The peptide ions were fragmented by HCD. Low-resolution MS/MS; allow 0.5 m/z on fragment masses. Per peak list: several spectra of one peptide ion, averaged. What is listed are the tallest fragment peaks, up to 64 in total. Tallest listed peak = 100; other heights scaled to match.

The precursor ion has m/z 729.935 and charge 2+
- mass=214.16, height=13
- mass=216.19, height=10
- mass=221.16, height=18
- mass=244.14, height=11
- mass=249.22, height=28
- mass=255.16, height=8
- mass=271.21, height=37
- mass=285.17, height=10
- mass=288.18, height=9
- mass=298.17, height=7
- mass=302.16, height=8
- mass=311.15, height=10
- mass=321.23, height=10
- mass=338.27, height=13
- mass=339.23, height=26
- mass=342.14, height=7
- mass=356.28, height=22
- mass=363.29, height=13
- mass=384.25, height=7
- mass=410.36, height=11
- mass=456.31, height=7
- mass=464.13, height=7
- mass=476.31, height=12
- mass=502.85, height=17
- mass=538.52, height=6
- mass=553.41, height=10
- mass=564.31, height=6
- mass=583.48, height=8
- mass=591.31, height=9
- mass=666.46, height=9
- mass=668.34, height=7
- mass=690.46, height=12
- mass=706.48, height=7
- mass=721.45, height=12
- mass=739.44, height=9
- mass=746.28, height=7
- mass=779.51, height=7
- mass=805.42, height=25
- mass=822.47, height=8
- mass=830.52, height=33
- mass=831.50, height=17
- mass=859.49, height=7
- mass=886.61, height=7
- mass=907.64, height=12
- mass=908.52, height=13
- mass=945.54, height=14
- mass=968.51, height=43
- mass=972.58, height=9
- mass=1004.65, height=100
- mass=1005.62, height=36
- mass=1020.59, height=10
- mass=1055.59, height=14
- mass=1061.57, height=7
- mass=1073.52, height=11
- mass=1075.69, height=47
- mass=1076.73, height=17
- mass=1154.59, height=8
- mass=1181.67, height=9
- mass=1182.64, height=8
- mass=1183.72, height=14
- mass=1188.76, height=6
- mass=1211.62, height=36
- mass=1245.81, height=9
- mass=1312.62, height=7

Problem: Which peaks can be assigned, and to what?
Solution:
1004.65  y10
1075.69  y11
271.21  b3
1005.62  y10 M+1
249.22  y2-NH3
356.28  a4
1076.73  y11 M+1
502.85  y10^2+
214.16  b2
907.64  y9
553.41  y5
1245.81  y13
591.31  b7-H2O
666.46  y6
384.25  b4
779.51  y7
1188.76  y12
538.52  y11^2+

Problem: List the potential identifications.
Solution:
1. VNGIAPGAILTDAL[Label:13C(6)]K (0.99)

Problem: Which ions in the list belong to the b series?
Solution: b2, b3 and b4.

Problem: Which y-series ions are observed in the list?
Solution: y5, y6, y7, y9, y10, y11, y12 and y13.